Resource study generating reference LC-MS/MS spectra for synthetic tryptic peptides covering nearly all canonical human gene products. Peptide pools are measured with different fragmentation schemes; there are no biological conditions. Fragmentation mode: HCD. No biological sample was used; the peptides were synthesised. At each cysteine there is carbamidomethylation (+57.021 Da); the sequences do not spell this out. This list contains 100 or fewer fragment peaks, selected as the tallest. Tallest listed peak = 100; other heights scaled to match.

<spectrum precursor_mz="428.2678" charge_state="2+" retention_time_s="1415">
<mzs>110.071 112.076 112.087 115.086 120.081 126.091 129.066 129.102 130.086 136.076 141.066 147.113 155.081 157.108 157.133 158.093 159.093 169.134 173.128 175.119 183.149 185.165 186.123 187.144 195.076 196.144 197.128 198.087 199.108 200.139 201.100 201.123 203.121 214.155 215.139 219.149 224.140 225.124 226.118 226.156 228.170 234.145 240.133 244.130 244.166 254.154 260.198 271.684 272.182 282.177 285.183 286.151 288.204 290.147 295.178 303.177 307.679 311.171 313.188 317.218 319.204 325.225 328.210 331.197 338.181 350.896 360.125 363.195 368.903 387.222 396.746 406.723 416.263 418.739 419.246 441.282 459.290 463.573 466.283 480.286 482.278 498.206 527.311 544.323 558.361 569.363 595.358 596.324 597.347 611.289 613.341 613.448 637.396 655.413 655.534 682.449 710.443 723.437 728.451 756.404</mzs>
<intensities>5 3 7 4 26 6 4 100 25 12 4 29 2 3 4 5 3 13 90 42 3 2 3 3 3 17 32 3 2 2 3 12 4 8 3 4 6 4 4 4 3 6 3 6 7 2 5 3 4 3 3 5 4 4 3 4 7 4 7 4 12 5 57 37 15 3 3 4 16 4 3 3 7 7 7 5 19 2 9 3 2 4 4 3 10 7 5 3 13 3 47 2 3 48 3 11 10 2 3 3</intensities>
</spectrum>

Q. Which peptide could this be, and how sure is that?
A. SLPVKPSK (prob. 0.99)

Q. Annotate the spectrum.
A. [(129.102, "y1-H2O"), (173.128, "a2"), (328.210, "y6 2+"), (655.413, "y6"), (331.197, "y3"), (147.113, "y1"), (130.086, "y1-NH3"), (459.290, "y4"), (319.204, "y6-H2O 2+"), (201.123, "b2"), (558.361, "y5"), (313.188, "y3-H2O"), (234.145, "y2"), (325.225, "internal PVK"), (441.282, "y4-H2O")]